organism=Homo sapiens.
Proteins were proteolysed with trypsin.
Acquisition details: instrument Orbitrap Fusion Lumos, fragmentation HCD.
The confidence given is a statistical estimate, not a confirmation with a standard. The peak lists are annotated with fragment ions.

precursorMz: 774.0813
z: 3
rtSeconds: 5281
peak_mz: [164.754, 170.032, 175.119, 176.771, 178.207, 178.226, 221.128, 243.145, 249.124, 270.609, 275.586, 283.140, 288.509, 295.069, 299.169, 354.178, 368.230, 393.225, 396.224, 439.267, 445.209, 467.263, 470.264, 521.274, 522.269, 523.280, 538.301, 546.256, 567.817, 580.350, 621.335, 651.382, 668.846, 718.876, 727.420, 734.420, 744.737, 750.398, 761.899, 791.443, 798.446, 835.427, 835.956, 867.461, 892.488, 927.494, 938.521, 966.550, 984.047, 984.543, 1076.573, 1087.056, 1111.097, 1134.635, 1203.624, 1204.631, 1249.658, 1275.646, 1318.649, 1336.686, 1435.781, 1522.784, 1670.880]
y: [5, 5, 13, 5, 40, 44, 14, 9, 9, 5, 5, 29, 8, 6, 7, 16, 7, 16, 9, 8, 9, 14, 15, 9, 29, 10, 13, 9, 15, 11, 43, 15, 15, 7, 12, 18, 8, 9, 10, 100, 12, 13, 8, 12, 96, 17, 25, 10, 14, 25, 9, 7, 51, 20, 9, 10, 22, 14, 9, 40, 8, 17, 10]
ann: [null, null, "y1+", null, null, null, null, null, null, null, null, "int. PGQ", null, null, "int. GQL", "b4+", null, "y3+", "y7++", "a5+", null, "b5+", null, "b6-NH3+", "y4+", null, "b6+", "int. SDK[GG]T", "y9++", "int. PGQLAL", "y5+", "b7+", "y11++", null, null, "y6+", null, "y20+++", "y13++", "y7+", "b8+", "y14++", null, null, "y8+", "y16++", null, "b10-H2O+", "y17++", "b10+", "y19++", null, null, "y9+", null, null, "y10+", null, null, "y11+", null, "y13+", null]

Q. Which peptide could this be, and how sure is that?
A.
  APGQLALFSVSDK[GG]TGLVEFAR	99%